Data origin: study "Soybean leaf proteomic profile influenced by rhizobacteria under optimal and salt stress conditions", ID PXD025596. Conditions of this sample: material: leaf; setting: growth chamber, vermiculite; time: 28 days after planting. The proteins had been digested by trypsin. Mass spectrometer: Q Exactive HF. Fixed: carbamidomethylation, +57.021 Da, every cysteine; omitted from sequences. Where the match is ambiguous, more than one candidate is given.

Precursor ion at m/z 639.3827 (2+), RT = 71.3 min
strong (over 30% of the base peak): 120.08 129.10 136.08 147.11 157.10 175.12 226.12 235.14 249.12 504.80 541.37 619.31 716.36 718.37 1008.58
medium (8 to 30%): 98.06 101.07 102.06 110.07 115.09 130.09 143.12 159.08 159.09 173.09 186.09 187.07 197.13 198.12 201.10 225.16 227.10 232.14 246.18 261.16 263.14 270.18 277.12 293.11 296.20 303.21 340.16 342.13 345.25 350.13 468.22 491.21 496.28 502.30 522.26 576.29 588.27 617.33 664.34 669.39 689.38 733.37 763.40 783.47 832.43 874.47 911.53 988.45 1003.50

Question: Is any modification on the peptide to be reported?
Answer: Modifications to report: none.

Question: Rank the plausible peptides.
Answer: {"GVLPQNQPVVVK": 0.99}

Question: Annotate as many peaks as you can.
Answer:
- 129.10: a2
- 504.80: y9++
- 147.11: y1
- 1008.58: y9
- 157.10: b2
- 541.37: y5
- 783.47: y7
- 468.22: int. PQNQ
- 246.18: y2
- 130.09: y1-NH3
- 664.34: int. PQNQPV
- 101.07: imm. Q
- 345.25: y3
- 270.18: b3
- 911.53: y8
- 496.28: y9-NH3++
- 340.16: int. PQN
- 296.20: int. PVV
Likely also present: FEEGVTDVVER, 2+, precursor 640.31. Ions: y1 175.12, b2 277.12, y4 502.30, y6 718.37, y8 874.47, y9 1003.50